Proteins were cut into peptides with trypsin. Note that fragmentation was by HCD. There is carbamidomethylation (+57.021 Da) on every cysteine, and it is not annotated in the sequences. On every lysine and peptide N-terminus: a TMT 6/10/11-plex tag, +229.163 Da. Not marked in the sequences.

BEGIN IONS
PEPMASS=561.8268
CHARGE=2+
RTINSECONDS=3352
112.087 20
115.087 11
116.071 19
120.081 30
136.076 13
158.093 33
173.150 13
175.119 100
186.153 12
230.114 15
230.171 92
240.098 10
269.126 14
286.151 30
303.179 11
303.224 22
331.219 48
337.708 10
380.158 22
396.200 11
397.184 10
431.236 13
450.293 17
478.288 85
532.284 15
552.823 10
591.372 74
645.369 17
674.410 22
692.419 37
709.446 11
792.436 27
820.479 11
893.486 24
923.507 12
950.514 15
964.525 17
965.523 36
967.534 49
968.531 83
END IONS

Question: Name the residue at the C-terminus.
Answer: The residue is arginine (R).

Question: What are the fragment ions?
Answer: y1 = 175.12, cleaved tag = 230.17, b2 = 478.29, b3 = 591.37, b1 = 331.22, b4 = 692.42, y1-NH3 = 158.09, immonium F = 120.08, y2-NH3 = 286.15, y6 = 792.44, b4-H2O = 674.41, a1 = 303.22, immonium R-NH3 = 112.09, y5 = 645.37, a2 = 450.29, y4 = 532.28, int TQ = 230.11, y3 = 431.24, b5 = 820.48, y2 = 303.18, precursor-H2O++ = 552.82

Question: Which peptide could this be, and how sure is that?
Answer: TFLTQQR [99%]